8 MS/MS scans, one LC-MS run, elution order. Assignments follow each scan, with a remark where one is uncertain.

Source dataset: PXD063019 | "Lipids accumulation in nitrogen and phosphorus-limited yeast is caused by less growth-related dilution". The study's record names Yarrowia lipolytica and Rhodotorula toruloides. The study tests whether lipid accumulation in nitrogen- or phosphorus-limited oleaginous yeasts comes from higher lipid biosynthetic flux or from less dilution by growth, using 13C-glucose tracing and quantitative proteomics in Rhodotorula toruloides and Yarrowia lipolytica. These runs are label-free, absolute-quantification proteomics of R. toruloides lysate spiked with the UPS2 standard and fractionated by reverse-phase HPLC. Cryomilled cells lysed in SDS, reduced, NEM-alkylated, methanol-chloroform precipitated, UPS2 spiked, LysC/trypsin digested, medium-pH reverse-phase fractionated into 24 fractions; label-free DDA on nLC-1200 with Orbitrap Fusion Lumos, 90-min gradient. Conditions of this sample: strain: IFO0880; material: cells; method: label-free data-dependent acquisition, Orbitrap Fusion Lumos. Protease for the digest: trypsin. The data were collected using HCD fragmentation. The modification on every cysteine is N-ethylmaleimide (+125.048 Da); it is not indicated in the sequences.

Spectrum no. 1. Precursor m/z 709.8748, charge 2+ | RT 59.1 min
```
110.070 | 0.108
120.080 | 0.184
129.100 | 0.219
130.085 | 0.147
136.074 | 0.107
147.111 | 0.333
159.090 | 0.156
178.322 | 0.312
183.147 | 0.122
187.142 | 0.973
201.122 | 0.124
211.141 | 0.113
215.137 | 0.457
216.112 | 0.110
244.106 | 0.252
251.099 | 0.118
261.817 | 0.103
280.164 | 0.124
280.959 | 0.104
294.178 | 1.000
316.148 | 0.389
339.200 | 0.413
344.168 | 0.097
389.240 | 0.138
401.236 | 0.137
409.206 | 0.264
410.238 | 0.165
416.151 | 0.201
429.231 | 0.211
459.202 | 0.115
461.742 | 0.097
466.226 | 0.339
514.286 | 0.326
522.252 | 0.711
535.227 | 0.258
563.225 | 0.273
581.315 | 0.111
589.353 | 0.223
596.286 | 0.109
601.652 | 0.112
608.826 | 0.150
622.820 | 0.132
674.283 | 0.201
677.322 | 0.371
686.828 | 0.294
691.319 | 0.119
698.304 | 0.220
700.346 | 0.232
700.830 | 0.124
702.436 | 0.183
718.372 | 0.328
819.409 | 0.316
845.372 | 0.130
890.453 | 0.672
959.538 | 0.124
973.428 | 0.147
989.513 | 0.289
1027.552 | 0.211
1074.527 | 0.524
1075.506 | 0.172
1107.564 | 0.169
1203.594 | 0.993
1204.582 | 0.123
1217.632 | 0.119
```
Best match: LSDLVATPVPYDK isolated at M+1
Certainty: probable
Runners-up: none close
Intensity explained: 30%
Labelled peaks:
```
110.070 | 0.108 ?
120.080 | 0.184 ?
129.100 | 0.219 y1-H2O
130.085 | 0.147 y1-NH3
136.074 | 0.107 imm Y
147.111 | 0.333 y1
159.090 | 0.156 ?
178.322 | 0.312 ?
183.147 | 0.122 ?
187.142 | 0.973 ?
201.122 | 0.124 b2
211.141 | 0.113 ?
215.137 | 0.457 ?
216.112 | 0.110 ?
244.106 | 0.252 ?
251.099 | 0.118 ?
261.817 | 0.103 ?
280.164 | 0.124 ?
280.959 | 0.104 ?
294.178 | 1.000 int PVP
316.148 | 0.389 b3
339.200 | 0.413 ?
344.168 | 0.097 ?
389.240 | 0.138 ?
401.236 | 0.137 a4
409.206 | 0.264 ?
410.238 | 0.165 ?
416.151 | 0.201 ?
429.231 | 0.211 b4
459.202 | 0.115 ?
461.742 | 0.097 ?
466.226 | 0.339 ?
514.286 | 0.326 ?
522.252 | 0.711 y4
535.227 | 0.258 ?
563.225 | 0.273 ?
581.315 | 0.111 ?
589.353 | 0.223 ?
596.286 | 0.109 ?
601.652 | 0.112 ?
608.826 | 0.150 ?
622.820 | 0.132 ?
674.283 | 0.201 ?
677.322 | 0.371 ?
686.828 | 0.294 ?
691.319 | 0.119 ?
698.304 | 0.220 ?
700.346 | 0.232 ?
700.830 | 0.124 ?
702.436 | 0.183 ?
718.372 | 0.328 y6
819.409 | 0.316 ?
845.372 | 0.130 ?
890.453 | 0.672 y8
959.538 | 0.124 ?
973.428 | 0.147 ?
989.513 | 0.289 y9
1027.552 | 0.211 ?
1074.527 | 0.524 ?
1075.506 | 0.172 ?
1107.564 | 0.169 ?
1203.594 | 0.993 ?
1204.582 | 0.123 ?
1217.632 | 0.119 y11
```

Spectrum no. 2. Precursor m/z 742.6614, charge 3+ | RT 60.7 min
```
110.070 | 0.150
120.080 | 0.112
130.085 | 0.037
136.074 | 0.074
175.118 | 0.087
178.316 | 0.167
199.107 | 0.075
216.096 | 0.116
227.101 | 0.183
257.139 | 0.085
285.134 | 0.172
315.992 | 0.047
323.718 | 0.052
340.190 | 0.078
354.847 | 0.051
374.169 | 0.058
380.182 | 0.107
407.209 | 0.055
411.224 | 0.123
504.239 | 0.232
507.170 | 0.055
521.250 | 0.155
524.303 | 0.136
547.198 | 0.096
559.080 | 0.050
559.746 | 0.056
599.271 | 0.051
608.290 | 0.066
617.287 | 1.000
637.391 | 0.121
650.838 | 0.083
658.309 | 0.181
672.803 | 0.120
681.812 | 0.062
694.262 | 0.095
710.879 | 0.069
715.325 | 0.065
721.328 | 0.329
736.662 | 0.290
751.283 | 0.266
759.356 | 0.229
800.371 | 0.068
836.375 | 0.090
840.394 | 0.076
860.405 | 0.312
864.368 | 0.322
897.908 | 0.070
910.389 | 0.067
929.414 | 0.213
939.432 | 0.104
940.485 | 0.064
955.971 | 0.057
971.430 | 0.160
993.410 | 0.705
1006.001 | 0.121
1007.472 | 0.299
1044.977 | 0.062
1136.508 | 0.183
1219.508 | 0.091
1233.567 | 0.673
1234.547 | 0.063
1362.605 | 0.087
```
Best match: HFM[Oxidation]DFGLEPEFTTHNTMR
Certainty: confident
Runners-up: none close
Intensity explained: 82%
Peptide ends: one end was not made by the enzyme
Labelled peaks:
```
110.070 | 0.150 imm H
120.080 | 0.112 imm F
130.085 | 0.037 ?
136.074 | 0.074 ?
175.118 | 0.087 y1
178.316 | 0.167 ?
199.107 | 0.075 int EP-CO
216.096 | 0.116 int NT
227.101 | 0.183 int EP
257.139 | 0.085 a2
285.134 | 0.172 b2
315.992 | 0.047 ?
323.718 | 0.052 ?
340.190 | 0.078 ?
354.847 | 0.051 ?
374.169 | 0.058 int PEF
380.182 | 0.107 y6^2
407.209 | 0.055 y3
411.224 | 0.123 ?
504.239 | 0.232 y8^2
507.170 | 0.055 ?
521.250 | 0.155 y4
524.303 | 0.136 ?
547.198 | 0.096 b4
559.080 | 0.050 ?
559.746 | 0.056 ?
599.271 | 0.051 ?
608.290 | 0.066 ?
617.287 | 1.000 y10^2
637.391 | 0.121 ?
650.838 | 0.083 ?
658.309 | 0.181 y5
672.803 | 0.120 y11-H2O^2
681.812 | 0.062 y11^2
694.262 | 0.095 b5
710.879 | 0.069 ?
715.325 | 0.065 ?
721.328 | 0.329 precursor-CH4SO^3
736.662 | 0.290 precursor-H2O^3
751.283 | 0.266 b6
759.356 | 0.229 y6
800.371 | 0.068 b7-CH4SO
836.375 | 0.090 a7
840.394 | 0.076 y14^2
860.405 | 0.312 y7
864.368 | 0.322 b7
897.908 | 0.070 y15^2
910.389 | 0.067 b15^2
929.414 | 0.213 b8-CH4SO
939.432 | 0.104 y16-CH4SO^2
940.485 | 0.064 ?
955.971 | 0.057 ?
971.430 | 0.160 y16^2
993.410 | 0.705 b8
1006.001 | 0.121 ?
1007.472 | 0.299 y8
1044.977 | 0.062 ?
1136.508 | 0.183 y9
1219.508 | 0.091 b10
1233.567 | 0.673 y10
1234.547 | 0.063 ?
1362.605 | 0.087 y11
```

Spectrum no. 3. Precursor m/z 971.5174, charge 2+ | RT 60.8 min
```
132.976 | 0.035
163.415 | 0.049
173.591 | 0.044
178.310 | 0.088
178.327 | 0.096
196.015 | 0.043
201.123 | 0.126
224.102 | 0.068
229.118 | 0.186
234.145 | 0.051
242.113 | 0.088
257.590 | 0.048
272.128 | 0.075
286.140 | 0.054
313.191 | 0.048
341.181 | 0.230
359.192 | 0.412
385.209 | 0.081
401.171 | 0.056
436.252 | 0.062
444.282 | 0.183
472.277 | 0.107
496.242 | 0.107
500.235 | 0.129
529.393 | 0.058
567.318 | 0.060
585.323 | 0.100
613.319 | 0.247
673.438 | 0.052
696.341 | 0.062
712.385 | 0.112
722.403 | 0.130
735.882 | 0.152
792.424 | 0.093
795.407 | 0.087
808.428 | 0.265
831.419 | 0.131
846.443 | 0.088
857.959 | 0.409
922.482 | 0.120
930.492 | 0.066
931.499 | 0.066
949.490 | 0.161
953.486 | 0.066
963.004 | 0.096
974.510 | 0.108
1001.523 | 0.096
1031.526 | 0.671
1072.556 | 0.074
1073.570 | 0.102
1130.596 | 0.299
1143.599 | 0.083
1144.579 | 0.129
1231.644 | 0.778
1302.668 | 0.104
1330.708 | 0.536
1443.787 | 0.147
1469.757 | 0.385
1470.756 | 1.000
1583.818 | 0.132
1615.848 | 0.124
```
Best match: ASTVLPASAAAAVGATSGVPDK isolated at M+1
Certainty: probable
Runners-up: none close
Intensity explained: 30%
Labelled peaks:
```
132.976 | 0.035 ?
163.415 | 0.049 ?
173.591 | 0.044 ?
178.310 | 0.088 ?
178.327 | 0.096 ?
196.015 | 0.043 ?
201.123 | 0.126 ?
224.102 | 0.068 ?
229.118 | 0.186 ?
234.145 | 0.051 ?
242.113 | 0.088 b3-H2O
257.590 | 0.048 ?
272.128 | 0.075 ?
286.140 | 0.054 ?
313.191 | 0.048 ?
341.181 | 0.230 b4-H2O
359.192 | 0.412 b4
385.209 | 0.081 ?
401.171 | 0.056 ?
436.252 | 0.062 ?
444.282 | 0.183 a5
472.277 | 0.107 b5
496.242 | 0.107 ?
500.235 | 0.129 ?
529.393 | 0.058 ?
567.318 | 0.060 ?
585.323 | 0.100 ?
613.319 | 0.247 ?
673.438 | 0.052 ?
696.341 | 0.062 ?
712.385 | 0.112 ?
722.403 | 0.130 ?
735.882 | 0.152 ?
792.424 | 0.093 ?
795.407 | 0.087 ?
808.428 | 0.265 ?
831.419 | 0.131 y9
846.443 | 0.088 ?
857.959 | 0.409 ?
922.482 | 0.120 ?
930.492 | 0.066 y10
931.499 | 0.066 y10+i
949.490 | 0.161 ?
953.486 | 0.066 ?
963.004 | 0.096 ?
974.510 | 0.108 ?
1001.523 | 0.096 y11
1031.526 | 0.671 ?
1072.556 | 0.074 y12
1073.570 | 0.102 ?
1130.596 | 0.299 ?
1143.599 | 0.083 y13
1144.579 | 0.129 ?
1231.644 | 0.778 ?
1302.668 | 0.104 ?
1330.708 | 0.536 ?
1443.787 | 0.147 ?
1469.757 | 0.385 y17
1470.756 | 1.000 y17+i
1583.818 | 0.132 ?
1615.848 | 0.124 ?
```

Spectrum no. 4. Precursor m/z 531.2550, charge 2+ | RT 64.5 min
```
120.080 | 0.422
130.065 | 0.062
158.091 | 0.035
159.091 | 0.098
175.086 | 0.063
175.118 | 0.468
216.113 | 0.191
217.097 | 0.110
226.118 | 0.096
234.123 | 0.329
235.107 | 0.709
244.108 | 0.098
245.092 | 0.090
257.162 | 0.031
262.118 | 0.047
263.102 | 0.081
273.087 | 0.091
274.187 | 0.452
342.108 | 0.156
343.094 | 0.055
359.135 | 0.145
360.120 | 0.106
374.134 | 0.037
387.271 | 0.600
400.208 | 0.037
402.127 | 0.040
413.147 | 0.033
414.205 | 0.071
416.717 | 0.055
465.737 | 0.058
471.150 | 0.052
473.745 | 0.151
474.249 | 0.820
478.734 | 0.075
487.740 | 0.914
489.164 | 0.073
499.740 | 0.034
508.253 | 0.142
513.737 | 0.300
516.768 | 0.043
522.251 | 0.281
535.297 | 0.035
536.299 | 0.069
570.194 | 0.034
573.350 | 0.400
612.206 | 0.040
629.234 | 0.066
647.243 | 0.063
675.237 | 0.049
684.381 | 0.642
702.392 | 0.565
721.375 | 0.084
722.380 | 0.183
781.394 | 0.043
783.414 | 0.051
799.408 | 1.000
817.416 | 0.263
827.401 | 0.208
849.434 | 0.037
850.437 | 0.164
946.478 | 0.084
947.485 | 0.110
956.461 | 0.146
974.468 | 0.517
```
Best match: N[Ammonia-loss]FDEWIVR
Certainty: likely
Runners-up: none close
Labelled peaks:
```
120.080 | 0.422 imm F
130.065 | 0.062 ?
158.091 | 0.035 y1-NH3
159.091 | 0.098 imm W
175.086 | 0.063 ?
175.118 | 0.468 y1
216.113 | 0.191 ?
217.097 | 0.110 a2
226.118 | 0.096 ?
234.123 | 0.329 ?
235.107 | 0.709 int FD-CO
244.108 | 0.098 ?
245.092 | 0.090 b2
257.162 | 0.031 y2-NH3
262.118 | 0.047 ?
263.102 | 0.081 int FD
273.087 | 0.091 ?
274.187 | 0.452 y2
342.108 | 0.156 b3-H2O
343.094 | 0.055 b3-NH3
359.135 | 0.145 ?
360.120 | 0.106 b3
374.134 | 0.037 ?
387.271 | 0.600 y3
400.208 | 0.037 y6-H2O^2
402.127 | 0.040 ?
413.147 | 0.033 ?
414.205 | 0.071 ?
416.717 | 0.055 ?
465.737 | 0.058 ?
471.150 | 0.052 b4-H2O
473.745 | 0.151 y7-H2O^2
474.249 | 0.820 ?
478.734 | 0.075 ?
487.740 | 0.914 ?
489.164 | 0.073 b4
499.740 | 0.034 ?
508.253 | 0.142 ?
513.737 | 0.300 ?
516.768 | 0.043 ?
522.251 | 0.281 precursor-H2O^2
535.297 | 0.035 ?
536.299 | 0.069 ?
570.194 | 0.034 ?
573.350 | 0.400 y4
612.206 | 0.040 ?
629.234 | 0.066 ?
647.243 | 0.063 a5
675.237 | 0.049 b5
684.381 | 0.642 y5-H2O
702.392 | 0.565 y5
721.375 | 0.084 ?
722.380 | 0.183 ?
781.394 | 0.043 ?
783.414 | 0.051 ?
799.408 | 1.000 y6-H2O
817.416 | 0.263 y6
827.401 | 0.208 ?
849.434 | 0.037 ?
850.437 | 0.164 ?
946.478 | 0.084 y7-H2O
947.485 | 0.110 ?
956.461 | 0.146 ?
974.468 | 0.517 ?
```

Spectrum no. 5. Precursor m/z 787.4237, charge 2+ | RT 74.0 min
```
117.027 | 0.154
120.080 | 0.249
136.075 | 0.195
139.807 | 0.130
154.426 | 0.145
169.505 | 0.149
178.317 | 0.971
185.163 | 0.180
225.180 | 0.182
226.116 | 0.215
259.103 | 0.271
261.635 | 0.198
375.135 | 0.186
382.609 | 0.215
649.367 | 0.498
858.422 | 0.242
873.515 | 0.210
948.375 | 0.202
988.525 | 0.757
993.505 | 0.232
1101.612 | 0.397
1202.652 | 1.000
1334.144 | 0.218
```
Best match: SGNITIDGIDINTLK
Certainty: probable
Runners-up: none close
Intensity explained: 44%
Peptide ends: one end was not made by the enzyme
Labelled peaks:
```
117.027 | 0.154 ?
120.080 | 0.249 ?
136.075 | 0.195 ?
139.807 | 0.130 ?
154.426 | 0.145 ?
169.505 | 0.149 ?
178.317 | 0.971 ?
185.163 | 0.180 ?
225.180 | 0.182 ?
226.116 | 0.215 ?
259.103 | 0.271 b3
261.635 | 0.198 ?
375.135 | 0.186 ?
382.609 | 0.215 ?
649.367 | 0.498 y12-H2O^2
858.422 | 0.242 ?
873.515 | 0.210 y8
948.375 | 0.202 ?
988.525 | 0.757 y9
993.505 | 0.232 ?
1101.612 | 0.397 y10
1202.652 | 1.000 y11
1334.144 | 0.218 ?
```

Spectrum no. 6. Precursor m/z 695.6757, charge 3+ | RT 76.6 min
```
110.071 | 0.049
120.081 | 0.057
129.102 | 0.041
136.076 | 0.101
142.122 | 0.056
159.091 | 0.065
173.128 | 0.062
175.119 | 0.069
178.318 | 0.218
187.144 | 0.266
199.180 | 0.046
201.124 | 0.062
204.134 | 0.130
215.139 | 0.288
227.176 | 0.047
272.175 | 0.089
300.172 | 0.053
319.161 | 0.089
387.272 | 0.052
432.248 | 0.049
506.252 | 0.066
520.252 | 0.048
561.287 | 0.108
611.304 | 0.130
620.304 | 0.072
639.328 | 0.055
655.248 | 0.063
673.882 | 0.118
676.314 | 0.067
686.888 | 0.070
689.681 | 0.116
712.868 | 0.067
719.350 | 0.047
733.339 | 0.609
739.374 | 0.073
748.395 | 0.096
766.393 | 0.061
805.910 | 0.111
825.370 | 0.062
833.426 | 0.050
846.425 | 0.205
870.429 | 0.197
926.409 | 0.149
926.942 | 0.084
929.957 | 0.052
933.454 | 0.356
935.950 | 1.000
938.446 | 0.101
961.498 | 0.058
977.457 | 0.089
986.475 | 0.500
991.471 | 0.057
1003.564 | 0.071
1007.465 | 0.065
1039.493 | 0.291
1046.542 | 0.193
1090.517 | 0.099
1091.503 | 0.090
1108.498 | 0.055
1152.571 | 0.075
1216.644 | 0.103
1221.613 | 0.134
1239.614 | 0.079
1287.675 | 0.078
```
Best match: LTMEDAHAGILSLGDELN[Deamidated]GK
Certainty: confident
Runners-up: none close
Intensity explained: 75%
Labelled peaks:
```
110.071 | 0.049 imm H
120.081 | 0.057 ?
129.102 | 0.041 y1-H2O
136.076 | 0.101 ?
142.122 | 0.056 ?
159.091 | 0.065 ?
173.128 | 0.062 int LS-CO
175.119 | 0.069 ?
178.318 | 0.218 ?
187.144 | 0.266 a2
199.180 | 0.046 int IL-CO
201.124 | 0.062 int LS
204.134 | 0.130 y2
215.139 | 0.288 b2
227.176 | 0.047 int IL
272.175 | 0.089 ?
300.172 | 0.053 ?
319.161 | 0.089 y3
387.272 | 0.052 ?
432.248 | 0.049 y4
506.252 | 0.066 ?
520.252 | 0.048 b10^2
561.287 | 0.108 y5
611.304 | 0.130 b12-H2O^2
620.304 | 0.072 b12^2
639.328 | 0.055 ?
655.248 | 0.063 ?
673.882 | 0.118 ?
676.314 | 0.067 y6
686.888 | 0.070 ?
689.681 | 0.116 precursor-H2O^3
712.868 | 0.067 y14^2
719.350 | 0.047 ?
733.339 | 0.609 y7
739.374 | 0.073 ?
748.395 | 0.096 y15^2
766.393 | 0.061 ?
805.910 | 0.111 y16^2
825.370 | 0.062 ?
833.426 | 0.050 ?
846.425 | 0.205 y8
870.429 | 0.197 y17^2
926.409 | 0.149 b9
926.942 | 0.084 y18-H2O^2
929.957 | 0.052 ?
933.454 | 0.356 y9
935.950 | 1.000 y18^2
938.446 | 0.101 ?
961.498 | 0.058 ?
977.457 | 0.089 y19-H2O^2
986.475 | 0.500 y19^2
991.471 | 0.057 ?
1003.564 | 0.071 ?
1007.465 | 0.065 ?
1039.493 | 0.291 b10
1046.542 | 0.193 y10
1090.517 | 0.099 ?
1091.503 | 0.090 ?
1108.498 | 0.055 ?
1152.571 | 0.075 b11
1216.644 | 0.103 y12
1221.613 | 0.134 b12-H2O
1239.614 | 0.079 b12
1287.675 | 0.078 y13
```

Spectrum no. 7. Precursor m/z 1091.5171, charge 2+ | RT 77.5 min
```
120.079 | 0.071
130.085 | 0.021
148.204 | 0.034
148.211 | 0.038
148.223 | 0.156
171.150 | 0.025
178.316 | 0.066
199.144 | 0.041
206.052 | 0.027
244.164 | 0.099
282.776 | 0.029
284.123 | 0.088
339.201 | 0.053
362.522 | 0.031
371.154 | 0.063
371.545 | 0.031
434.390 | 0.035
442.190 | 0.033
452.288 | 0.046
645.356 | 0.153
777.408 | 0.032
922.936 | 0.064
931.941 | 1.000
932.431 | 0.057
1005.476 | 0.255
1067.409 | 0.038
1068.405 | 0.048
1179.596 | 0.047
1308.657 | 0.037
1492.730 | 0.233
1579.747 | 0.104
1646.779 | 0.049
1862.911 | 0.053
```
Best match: TAFPN[Deamidated]ASPSESPAFGLSEFPK
Certainty: probable
Runners-up: none close
Intensity explained: 69%
Labelled peaks:
```
120.079 | 0.071 imm F
130.085 | 0.021 y1-NH3
148.204 | 0.034 ?
148.211 | 0.038 ?
148.223 | 0.156 ?
171.150 | 0.025 ?
178.316 | 0.066 ?
199.144 | 0.041 ?
206.052 | 0.027 ?
244.164 | 0.099 y2
282.776 | 0.029 ?
284.123 | 0.088 int PN[Deamidated]A
339.201 | 0.053 ?
362.522 | 0.031 ?
371.154 | 0.063 int PN[Deamidated]AS
371.545 | 0.031 ?
434.390 | 0.035 ?
442.190 | 0.033 ?
452.288 | 0.046 ?
645.356 | 0.153 ?
777.408 | 0.032 y7
922.936 | 0.064 y18-H2O^2
931.941 | 1.000 y18^2
932.431 | 0.057 ?
1005.476 | 0.255 y19^2
1067.409 | 0.038 ?
1068.405 | 0.048 ?
1179.596 | 0.047 y11
1308.657 | 0.037 y12
1492.730 | 0.233 y14
1579.747 | 0.104 y15
1646.779 | 0.049 ?
1862.911 | 0.053 y18
```

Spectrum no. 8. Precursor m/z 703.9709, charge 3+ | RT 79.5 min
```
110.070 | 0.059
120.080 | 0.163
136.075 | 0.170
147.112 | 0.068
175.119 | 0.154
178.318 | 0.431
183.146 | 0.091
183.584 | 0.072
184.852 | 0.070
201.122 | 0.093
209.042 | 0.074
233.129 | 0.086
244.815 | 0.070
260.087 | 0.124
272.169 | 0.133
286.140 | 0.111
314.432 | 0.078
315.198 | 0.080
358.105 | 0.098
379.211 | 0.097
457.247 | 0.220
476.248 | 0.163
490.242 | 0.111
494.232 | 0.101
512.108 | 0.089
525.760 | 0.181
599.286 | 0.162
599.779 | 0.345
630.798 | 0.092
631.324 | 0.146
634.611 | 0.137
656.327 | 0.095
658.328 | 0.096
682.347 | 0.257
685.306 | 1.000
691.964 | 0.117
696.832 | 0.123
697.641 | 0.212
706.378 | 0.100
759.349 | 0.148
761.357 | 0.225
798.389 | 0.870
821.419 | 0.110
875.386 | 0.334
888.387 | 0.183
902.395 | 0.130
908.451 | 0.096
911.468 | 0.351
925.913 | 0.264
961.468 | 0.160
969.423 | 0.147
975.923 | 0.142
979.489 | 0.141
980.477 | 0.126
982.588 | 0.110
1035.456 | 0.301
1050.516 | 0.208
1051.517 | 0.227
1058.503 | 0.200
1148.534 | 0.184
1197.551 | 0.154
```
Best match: N[Deamidated]GSTCEMILFEGEGHGFR
Certainty: probable
Runners-up: none close
Intensity explained: 34%
Labelled peaks:
```
110.070 | 0.059 imm H
120.080 | 0.163 imm F
136.075 | 0.170 ?
147.112 | 0.068 ?
175.119 | 0.154 y1
178.318 | 0.431 ?
183.146 | 0.091 ?
183.584 | 0.072 ?
184.852 | 0.070 ?
201.122 | 0.093 ?
209.042 | 0.074 ?
233.129 | 0.086 ?
244.815 | 0.070 ?
260.087 | 0.124 b3
272.169 | 0.133 ?
286.140 | 0.111 ?
314.432 | 0.078 ?
315.198 | 0.080 ?
358.105 | 0.098 ?
379.211 | 0.097 y3
457.247 | 0.220 ?
476.248 | 0.163 ?
490.242 | 0.111 ?
494.232 | 0.101 ?
512.108 | 0.089 ?
525.760 | 0.181 ?
599.286 | 0.162 ?
599.779 | 0.345 ?
630.798 | 0.092 ?
631.324 | 0.146 y11^2
634.611 | 0.137 ?
656.327 | 0.095 ?
658.328 | 0.096 ?
682.347 | 0.257 ?
685.306 | 1.000 y6-NH3
691.964 | 0.117 ?
696.832 | 0.123 y12^2
697.641 | 0.212 ?
706.378 | 0.100 ?
759.349 | 0.148 y7
761.357 | 0.225 y13^2
798.389 | 0.870 ?
821.419 | 0.110 ?
875.386 | 0.334 y14^2
888.387 | 0.183 y8
902.395 | 0.130 ?
908.451 | 0.096 ?
911.468 | 0.351 ?
925.913 | 0.264 y15^2
961.468 | 0.160 ?
969.423 | 0.147 y16^2
975.923 | 0.142 ?
979.489 | 0.141 ?
980.477 | 0.126 ?
982.588 | 0.110 ?
1035.456 | 0.301 y9
1050.516 | 0.208 ?
1051.517 | 0.227 ?
1058.503 | 0.200 ?
1148.534 | 0.184 y10
1197.551 | 0.154 ?
```